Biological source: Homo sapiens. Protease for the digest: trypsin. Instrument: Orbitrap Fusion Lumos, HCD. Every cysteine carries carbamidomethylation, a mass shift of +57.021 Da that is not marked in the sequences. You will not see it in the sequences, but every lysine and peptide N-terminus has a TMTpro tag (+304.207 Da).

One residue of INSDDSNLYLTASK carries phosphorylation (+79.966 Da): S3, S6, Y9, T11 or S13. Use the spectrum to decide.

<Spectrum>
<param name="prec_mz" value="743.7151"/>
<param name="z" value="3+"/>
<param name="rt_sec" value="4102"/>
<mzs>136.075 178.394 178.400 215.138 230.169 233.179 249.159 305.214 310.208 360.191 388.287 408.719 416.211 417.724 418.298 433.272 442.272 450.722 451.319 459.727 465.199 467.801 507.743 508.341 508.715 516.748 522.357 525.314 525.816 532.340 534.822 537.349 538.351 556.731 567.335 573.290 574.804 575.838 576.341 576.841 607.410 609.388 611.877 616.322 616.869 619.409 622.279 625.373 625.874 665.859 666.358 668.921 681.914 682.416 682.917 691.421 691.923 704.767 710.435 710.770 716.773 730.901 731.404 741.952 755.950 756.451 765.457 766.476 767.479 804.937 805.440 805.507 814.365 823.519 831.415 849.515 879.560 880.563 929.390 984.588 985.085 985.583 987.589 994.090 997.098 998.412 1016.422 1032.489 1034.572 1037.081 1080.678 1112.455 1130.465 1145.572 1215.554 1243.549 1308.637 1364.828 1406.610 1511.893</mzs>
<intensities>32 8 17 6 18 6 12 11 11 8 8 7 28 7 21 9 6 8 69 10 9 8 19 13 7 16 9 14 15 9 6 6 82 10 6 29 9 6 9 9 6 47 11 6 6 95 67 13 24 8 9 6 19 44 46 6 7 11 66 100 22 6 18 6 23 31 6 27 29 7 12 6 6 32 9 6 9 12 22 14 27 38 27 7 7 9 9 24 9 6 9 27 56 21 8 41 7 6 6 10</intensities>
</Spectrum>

Modification site S3, peptide INS(+79.97)DDSNLYLTASK. A fit to b(4) at 814.365 and b(5) at 929.390 is obtained with S3 and not with S6. Take b(5) at 929.390, b(7) at 1130.465 and b(8) at 1243.549: this evidence fits S3 and not Y9. The ions y(4) at 710.435, b(7) at 1130.465 and b(8) at 1243.549 fit S3 and not T11.

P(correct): 99%
Ions assigned: 451.319 [y(1)]; 538.351 [y(2)]; 609.388 [y(3)]; 710.435 [y(4)]; 823.519 [y(5)]; 418.298 [b(1)]; 532.340 [b(2)]; 814.365 [b(4)]; 929.390 [b(5)]; 1016.422 [b(6)]; 1130.465 [b(7)]; 1243.549 [b(8)]; 1406.610 [b(9)]; 805.507 [y(5)-H2O]; 831.415 [b(5)-H3PO4]; 998.412 [b(6)-H2O]; 1032.489 [b(7)-H3PO4]; 1112.455 [b(7)-H2O]; 1145.572 [b(8)-H3PO4]; 1308.637 [b(9)-H3PO4]; 1215.554 [a(8)]; 136.075 [imm(Y)]; 305.214 [intact tag]